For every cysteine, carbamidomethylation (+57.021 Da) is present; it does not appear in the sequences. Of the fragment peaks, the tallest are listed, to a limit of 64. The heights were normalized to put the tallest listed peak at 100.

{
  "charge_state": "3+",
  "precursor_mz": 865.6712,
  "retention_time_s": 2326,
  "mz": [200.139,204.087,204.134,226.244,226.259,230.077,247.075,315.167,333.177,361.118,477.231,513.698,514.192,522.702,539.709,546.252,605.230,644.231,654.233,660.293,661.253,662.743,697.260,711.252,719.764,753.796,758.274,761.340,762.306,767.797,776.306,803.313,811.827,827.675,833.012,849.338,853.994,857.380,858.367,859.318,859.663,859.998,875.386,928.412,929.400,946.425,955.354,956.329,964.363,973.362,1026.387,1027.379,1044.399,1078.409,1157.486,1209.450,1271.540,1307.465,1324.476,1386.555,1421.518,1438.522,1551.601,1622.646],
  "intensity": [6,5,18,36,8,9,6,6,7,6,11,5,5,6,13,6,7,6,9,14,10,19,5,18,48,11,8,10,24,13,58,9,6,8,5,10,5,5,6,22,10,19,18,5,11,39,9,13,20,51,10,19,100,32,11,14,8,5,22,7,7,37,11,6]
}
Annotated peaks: 204.134 is y2 | 333.177 is y3 | 477.231 is y5 | 644.231 is y6 | 758.274 is y7 | 859.318 is y8 | 973.362 is y9 | 1044.399 is y10 | 522.702 is y10^2+ | 1157.486 is y11 | 1386.555 is y13 | 247.075 is b2 | 762.306 is b6 | 849.338 is b7 | 964.363 is b8 | 1078.409 is b9 | 539.709 is b9^2+ | 1209.450 is b10 | 605.230 is b10^2+ | 1324.476 is b11 | 662.743 is b11^2+ | 1438.522 is b12 | 719.764 is b12^2+ | 1551.601 is b13 | 776.306 is b13^2+ | 1622.646 is b14 | 811.827 is b14^2+ | 315.167 is y3-H2O | 546.252 is y6-H3PO4 | 660.293 is y7-H3PO4 | 761.340 is y8-H3PO4 | 875.386 is y9-H3PO4 | 955.354 is y9-H2O | 956.329 is y9-NH3 | 946.425 is y10-H3PO4 | 1026.387 is y10-H2O | 1027.379 is y10-NH3 | 513.698 is y10-H2O^2+ | 514.192 is y10-NH3^2+ | 654.233 is b11-NH3^2+ | 711.252 is b12-NH3^2+ | 767.797 is b13-NH3^2+ | 803.313 is b14-NH3^2+ | 833.012 is p-H3PO4^3+ | 859.663 is p-H2O^3+ | 859.998 is p-NH3^3+ | 230.077 is internal DN | 361.118 is internal DNM
Possible sequences:
1. MDREETSDNMDNIANTNS(ph)GSEGK (probable, 90%)
2. MDREETSDNMDNIANTNSGS(ph)EGK (outside chance, 5%)
Chemical formula: C95H156N31O48PS2
Calculated mass: 2593.9898 Da
Precursor mass error: +0.8 ppm
Matched intensity: 86%
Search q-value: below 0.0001
Neutral mass: 2593.992 Da

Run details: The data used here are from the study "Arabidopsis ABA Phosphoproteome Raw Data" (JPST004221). The sample was taken from Arabidopsis thaliana. The sample: strain: Col-0; genotype: wild type; material: root; treatment: abscisic acid (ABA); dose: 50 µM; time: 0 min; extract: phosphopeptide enrichment (HAMMOC). The digest was prepared with trypsin. The measurements used Q Exactive as the mass spectrometer and HCD for fragmentation.